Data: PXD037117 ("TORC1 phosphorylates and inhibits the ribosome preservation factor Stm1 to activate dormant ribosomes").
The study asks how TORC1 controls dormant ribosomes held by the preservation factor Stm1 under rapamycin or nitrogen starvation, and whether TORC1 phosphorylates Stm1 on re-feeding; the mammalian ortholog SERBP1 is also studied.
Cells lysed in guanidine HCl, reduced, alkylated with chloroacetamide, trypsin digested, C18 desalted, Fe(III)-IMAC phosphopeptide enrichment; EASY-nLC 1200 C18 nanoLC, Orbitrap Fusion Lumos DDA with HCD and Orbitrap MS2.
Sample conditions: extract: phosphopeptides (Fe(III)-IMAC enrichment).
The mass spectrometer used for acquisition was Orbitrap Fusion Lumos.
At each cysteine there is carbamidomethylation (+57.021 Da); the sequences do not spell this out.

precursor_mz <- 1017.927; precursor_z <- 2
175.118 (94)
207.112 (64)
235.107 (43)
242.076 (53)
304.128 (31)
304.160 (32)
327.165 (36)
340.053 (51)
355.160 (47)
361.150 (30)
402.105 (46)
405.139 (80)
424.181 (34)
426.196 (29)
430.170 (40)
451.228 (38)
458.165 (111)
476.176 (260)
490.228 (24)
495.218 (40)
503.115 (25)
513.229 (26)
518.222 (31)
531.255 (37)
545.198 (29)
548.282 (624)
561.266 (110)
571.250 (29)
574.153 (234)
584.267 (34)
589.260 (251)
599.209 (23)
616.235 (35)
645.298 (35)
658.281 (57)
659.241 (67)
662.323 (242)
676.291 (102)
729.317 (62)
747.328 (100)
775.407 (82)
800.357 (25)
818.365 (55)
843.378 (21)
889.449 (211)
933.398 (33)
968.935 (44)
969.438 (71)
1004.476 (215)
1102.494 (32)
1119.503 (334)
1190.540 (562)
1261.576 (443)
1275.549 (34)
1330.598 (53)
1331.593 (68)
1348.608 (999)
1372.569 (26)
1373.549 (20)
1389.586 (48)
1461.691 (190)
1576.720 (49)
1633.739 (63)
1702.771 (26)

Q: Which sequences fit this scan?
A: AYS[Phospho]GDISAADDNLNPFER, probability 0.99

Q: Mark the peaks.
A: [(175.12, "y1"), (207.11, "a2"), (235.11, "b2"), (304.13, "b3-H3PO4"), (304.16, "y2"), (340.05, "int(S[Phospho]GD)"), (361.15, "b4-H3PO4"), (402.11, "b3"), (451.23, "y3"), (476.18, "b5-H3PO4"), (503.12, "int(YS[Phospho]GD)"), (531.26, "y4-NH3"), (548.28, "y4"), (574.15, "b5"), (589.26, "b6-H3PO4"), (645.30, "y5-NH3"), (662.32, "y5"), (676.29, "b7-H3PO4"), (747.33, "b8-H3PO4"), (775.41, "y6"), (818.37, "b9-H3PO4"), (889.45, "y7"), (933.40, "b10-H3PO4"), (968.94, "precursor-H3PO4++"), (969.44, "precursor-H3PO4++ isotope"), (1004.48, "y8"), (1119.50, "y9"), (1190.54, "y10"), (1261.58, "y11"), (1275.55, "b13-H3PO4"), (1330.60, "y12-H2O"), (1331.59, "y12-NH3"), (1348.61, "y12"), (1389.59, "b14-H3PO4"), (1461.69, "y13"), (1576.72, "y14"), (1633.74, "y15"), (1702.77, "y16-H3PO4")]

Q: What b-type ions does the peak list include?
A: b2, b3 and b5.

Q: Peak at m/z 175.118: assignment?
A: The m/z 175.118 peak is y1, meaning the last residue (R), charge 1+.

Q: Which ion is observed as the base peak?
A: The peak at m/z 1348.608 is the ion y12, which here means the last 12 residues (SAADDNLNPFER), charge 1+.

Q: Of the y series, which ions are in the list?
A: y1, y2, y3, y4, y5, y6, y7, y8, y9, y10, y11, y12, y13, y14 and y15.